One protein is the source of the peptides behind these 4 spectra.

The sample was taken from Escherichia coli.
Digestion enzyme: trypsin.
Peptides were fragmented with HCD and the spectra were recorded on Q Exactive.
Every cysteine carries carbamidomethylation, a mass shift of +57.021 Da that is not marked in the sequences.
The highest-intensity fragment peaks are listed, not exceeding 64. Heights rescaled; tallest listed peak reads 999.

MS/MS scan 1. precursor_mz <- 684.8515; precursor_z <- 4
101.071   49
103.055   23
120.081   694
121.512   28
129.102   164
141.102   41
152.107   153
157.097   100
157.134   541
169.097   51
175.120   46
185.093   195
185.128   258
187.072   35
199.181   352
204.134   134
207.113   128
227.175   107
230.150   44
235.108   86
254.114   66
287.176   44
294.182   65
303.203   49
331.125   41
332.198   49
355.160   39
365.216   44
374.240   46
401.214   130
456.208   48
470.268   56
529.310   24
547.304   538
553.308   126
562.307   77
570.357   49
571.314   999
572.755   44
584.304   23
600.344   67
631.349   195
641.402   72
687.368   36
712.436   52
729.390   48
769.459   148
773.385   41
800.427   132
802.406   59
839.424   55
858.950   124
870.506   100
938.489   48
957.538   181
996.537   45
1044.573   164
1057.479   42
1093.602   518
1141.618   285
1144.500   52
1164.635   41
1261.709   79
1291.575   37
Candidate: ALFSGGEETKPTEQPAPK(cr)AEAKPER
Probability: 99%
Other possibilities: none
Peak annotations:
imm. F: 120.081
a2: 157.134
y9++: 547.304
y9: 1093.602
b2: 185.128
y11++: 631.349
y7: 800.427
y3: 401.214
int. FS-CO: 207.113
y15++: 858.950
int. FS: 235.108
y5: 600.344
int. PK(cr): 294.182
y22+++: 802.406
int. PA: 169.097
imm. Q: 101.071
b3: 332.198
y6: 729.390
int. PTEQ: 456.208
y1: 175.120
int. APK(cr): 365.216
int. TK: 230.150
int. PA-CO: 141.102
y10: 1164.635
y21+++: 773.385
int. SGGE: 331.125
int. EQP: 355.160
int. GE: 187.072
y4: 529.310

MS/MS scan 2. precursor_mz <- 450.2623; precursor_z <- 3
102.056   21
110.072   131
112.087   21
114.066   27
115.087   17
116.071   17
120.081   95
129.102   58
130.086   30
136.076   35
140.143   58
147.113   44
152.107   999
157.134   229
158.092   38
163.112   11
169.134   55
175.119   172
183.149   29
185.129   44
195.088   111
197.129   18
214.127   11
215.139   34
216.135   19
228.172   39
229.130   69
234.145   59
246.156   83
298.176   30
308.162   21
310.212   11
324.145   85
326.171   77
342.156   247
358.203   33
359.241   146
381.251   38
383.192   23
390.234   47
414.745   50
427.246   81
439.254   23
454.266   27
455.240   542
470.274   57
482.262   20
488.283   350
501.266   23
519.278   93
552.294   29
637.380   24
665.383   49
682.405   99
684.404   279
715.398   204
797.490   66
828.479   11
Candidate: HGFLPLK(cr)EIAR
Probability: 99%
Other possibilities: none
Peak annotations:
b4: 455.240
y4: 488.283
y5: 684.404
b3: 342.156
int. IA-CO: 157.134
y1: 175.119
y3: 359.241
imm. H: 110.072
b2: 195.088
imm. F: 120.081
b3-H2O: 324.145
y2: 246.156
a4: 427.246
int. K(cr)E: 326.171
y2-NH3: 229.130
y6: 797.490
y4-H2O: 470.274
b6: 665.383
int. IA: 185.129
y1-NH3: 158.092
int. K(cr)E-CO: 298.176
b5: 552.294
a6: 637.380
int. LK(cr)E: 439.254
imm. R-NH3: 112.087
imm. E: 102.056
int. K(cr)E-H2O: 308.162
int. LK(cr): 310.212

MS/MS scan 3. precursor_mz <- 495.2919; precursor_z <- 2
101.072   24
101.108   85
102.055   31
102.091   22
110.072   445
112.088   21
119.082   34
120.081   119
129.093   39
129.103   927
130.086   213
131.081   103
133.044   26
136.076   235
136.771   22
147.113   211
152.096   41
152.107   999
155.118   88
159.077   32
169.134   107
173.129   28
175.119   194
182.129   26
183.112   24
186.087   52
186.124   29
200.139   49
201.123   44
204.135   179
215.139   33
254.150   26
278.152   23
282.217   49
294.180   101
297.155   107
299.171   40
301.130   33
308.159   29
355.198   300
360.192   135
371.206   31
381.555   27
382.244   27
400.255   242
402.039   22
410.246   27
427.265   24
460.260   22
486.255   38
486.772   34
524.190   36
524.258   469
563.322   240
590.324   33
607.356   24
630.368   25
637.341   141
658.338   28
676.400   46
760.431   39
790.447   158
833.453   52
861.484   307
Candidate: KANIYK(cr)GK
Probability: 99%
Other possibilities: none
Peak annotations:
y1-H2O: 129.103
y7: 861.484
y3: 400.255
y4: 563.322
imm. Y: 136.076
y1-NH3: 130.086
y1: 147.113
y2: 204.135
y6: 790.447
b3-NH3: 297.155
a1: 101.108
b2: 200.139
y5: 676.400
int. ANI: 299.171
parent-NH3++: 486.772
b5: 590.324
y2-H2O: 186.124
y3-H2O: 382.244
b4-NH3: 410.246
b2-H2O: 182.129
b4: 427.265
b2-NH3: 183.112

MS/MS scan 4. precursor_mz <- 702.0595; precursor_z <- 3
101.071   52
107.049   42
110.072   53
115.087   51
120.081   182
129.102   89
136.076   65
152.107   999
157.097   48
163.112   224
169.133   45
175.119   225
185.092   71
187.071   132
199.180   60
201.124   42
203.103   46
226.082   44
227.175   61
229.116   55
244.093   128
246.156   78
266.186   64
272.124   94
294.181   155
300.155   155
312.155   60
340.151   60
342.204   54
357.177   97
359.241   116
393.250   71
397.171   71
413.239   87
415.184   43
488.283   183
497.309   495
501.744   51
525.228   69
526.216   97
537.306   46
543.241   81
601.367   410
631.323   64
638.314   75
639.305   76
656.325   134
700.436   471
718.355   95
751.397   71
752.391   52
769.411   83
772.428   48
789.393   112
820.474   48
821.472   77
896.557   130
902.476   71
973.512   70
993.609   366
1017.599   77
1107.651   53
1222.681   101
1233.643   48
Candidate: QDIGEILIDNPK(cr)VLELAR
Probability: 99%
Other possibilities: none
Peak annotations:
y8++: 497.309
y6: 700.436
y5: 601.367
y8: 993.609
y1: 175.119
y4: 488.283
int. IGE: 300.155
int. PK(cr): 294.181
b6: 656.325
int. GE: 187.071
y7: 896.557
b2: 244.093
y3: 359.241
y10: 1222.681
b5-NH3: 526.216
b3: 357.177
int. IGEI: 413.239
b7: 769.411
b5: 543.241
y2: 246.156
b6-NH3: 639.305
b6-H2O: 638.314
int. PK(cr)V: 393.250
b4-NH3: 397.171
b7-H2O: 751.397
b5-H2O: 525.228
int. PK(cr)-CO: 266.186
int. IL: 227.175
b3-NH3: 340.151
int. IL-CO: 199.180
y6-NH3++: 342.204
y9: 1107.651
a1: 101.071
b2-H2O: 226.082
int. DIGE: 415.184

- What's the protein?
  Ribonuclease E (rne, P21513).

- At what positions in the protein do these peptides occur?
  KANIYKGK (38-45), HGFLPLKEIAR (65-75), QDIGEILIDNPKVLELAR (224-241), ALFSGGEETKPTEQPAPKAEAKPER (580-604).

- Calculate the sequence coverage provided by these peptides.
  Together they cover 62 out of 1061 residues (6%).